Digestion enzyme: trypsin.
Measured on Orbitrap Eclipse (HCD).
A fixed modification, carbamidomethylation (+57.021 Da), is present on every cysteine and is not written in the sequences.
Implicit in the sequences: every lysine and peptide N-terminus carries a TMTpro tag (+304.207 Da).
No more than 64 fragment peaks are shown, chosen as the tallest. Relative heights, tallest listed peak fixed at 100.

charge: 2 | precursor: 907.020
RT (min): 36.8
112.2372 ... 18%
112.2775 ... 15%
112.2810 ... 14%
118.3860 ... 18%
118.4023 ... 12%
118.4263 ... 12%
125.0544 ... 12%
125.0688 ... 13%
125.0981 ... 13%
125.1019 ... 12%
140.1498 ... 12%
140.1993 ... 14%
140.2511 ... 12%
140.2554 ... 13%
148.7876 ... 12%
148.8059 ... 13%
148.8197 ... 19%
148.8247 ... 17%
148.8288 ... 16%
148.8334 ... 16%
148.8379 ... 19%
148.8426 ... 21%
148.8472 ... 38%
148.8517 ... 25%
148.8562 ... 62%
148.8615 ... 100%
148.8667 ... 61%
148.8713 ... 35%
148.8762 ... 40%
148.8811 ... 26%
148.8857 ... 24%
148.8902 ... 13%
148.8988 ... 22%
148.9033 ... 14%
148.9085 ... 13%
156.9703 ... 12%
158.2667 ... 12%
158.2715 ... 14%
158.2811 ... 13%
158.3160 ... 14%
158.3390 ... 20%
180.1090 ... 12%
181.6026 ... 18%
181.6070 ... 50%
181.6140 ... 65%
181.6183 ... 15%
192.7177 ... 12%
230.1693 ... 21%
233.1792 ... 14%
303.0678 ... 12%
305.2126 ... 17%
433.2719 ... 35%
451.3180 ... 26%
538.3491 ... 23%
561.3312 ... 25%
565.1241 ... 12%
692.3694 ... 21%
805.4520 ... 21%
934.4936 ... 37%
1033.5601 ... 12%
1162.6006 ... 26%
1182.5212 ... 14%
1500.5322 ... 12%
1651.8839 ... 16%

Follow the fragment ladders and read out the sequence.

Precursor m/z 907.020, charge 2+, neutral mass 1812.025 Da.

b ladder, read from the N-terminal end, beginning with a proton (1.007):
b1 433.2719: +432.2646 = Q with the terminal +304.21
b2 561.3312: +128.0593 = Q
b3 692.3694: +131.0382 = M
b4 805.4520: +113.0826 = L/I
b5 934.4936: +129.0416 = E
b6 1033.5601: +99.0665 = V
b7 1162.6006: +129.0405 = E
Taking water and the last b ion from MH+ leaves 632.42 = residues left unassigned

Result: QQMLEVE<gap 632.42>, incomplete where a mass is shown. I and L are not distinguished.

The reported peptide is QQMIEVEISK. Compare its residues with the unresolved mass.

ISK[+304.2071] accounts for the 632.42 gap (calc. 632.418).
Whole peptide: calculated 1812.031 Da, measured 1812.025.

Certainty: 0.99
Peak annotations: 305.2126 (cleaved tag), 433.2719 (b1), 451.3180 (y1), 538.3491 (y2), 561.3312 (b2), 692.3694 (b3), 805.4520 (b4), 934.4936 (b5), 1033.5601 (b6), 1162.6006 (b7)